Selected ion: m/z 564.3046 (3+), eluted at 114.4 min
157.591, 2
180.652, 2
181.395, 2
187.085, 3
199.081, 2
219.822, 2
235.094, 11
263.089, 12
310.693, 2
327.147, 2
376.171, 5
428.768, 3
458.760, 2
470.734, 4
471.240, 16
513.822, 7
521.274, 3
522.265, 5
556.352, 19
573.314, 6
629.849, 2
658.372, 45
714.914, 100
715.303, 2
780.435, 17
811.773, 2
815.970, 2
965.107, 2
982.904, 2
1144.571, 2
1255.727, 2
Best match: MMIGLPGAGKTTWVTK
Reliability: probable
Modified residues: none; Theoretical neutral mass: 1689.8946 Da; Mass error: -1.6 ppm; Bonds covered: 4 of 15; Protein match: Heterogeneous nuclear ribonucleoprotein U (HNRNPU, Q00839); Location: 501-516; Species: Homo sapiens; Neutral mass: 1689.892 Da
Peak identities: a2 = 235.094, b2 = 263.089, b3 = 376.171, y11²⁺ = 573.314, y13²⁺ = 658.372, y14²⁺ = 714.914, y15²⁺ = 780.435

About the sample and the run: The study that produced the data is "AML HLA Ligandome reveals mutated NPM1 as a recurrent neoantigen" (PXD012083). Sample species: Homo sapiens. The sample: material: peripheral blood mononuclear cells; clinical group: acute myeloid leukemia; extract: HLA-bound peptides (immunoprecipitation). No protease digestion was performed before the peptides were measured. Method used for fragmentation: CID.